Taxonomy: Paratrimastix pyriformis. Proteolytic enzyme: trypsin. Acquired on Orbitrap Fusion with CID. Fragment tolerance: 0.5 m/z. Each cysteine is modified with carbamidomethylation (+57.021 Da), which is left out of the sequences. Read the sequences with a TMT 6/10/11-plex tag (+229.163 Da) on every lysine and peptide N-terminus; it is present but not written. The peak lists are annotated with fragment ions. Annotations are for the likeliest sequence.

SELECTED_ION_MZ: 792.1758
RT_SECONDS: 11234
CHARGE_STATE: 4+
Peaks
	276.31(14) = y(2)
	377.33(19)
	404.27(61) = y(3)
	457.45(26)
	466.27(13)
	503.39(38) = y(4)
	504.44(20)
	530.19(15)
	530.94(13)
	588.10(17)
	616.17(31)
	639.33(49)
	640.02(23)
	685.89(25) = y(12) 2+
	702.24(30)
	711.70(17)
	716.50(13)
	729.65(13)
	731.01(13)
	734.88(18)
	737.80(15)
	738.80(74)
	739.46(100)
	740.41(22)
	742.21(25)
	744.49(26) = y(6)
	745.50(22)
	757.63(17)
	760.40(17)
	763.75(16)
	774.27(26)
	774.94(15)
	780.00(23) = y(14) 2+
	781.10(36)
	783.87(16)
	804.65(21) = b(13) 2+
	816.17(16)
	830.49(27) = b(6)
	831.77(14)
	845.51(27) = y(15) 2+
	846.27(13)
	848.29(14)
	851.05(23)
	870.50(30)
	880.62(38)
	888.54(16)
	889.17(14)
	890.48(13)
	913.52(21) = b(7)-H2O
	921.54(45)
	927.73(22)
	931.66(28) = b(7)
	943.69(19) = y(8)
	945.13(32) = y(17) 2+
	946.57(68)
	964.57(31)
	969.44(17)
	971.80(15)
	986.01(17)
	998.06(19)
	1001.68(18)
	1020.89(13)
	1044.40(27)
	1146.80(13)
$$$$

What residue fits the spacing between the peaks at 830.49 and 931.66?
The match is threonine (T): gap 101.17, residue mass 101.05.

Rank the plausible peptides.
1) LTSDLATFQAQAMSTINSLQAQLVQTR	near certain, 99%

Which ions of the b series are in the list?
b6, b7 and b13.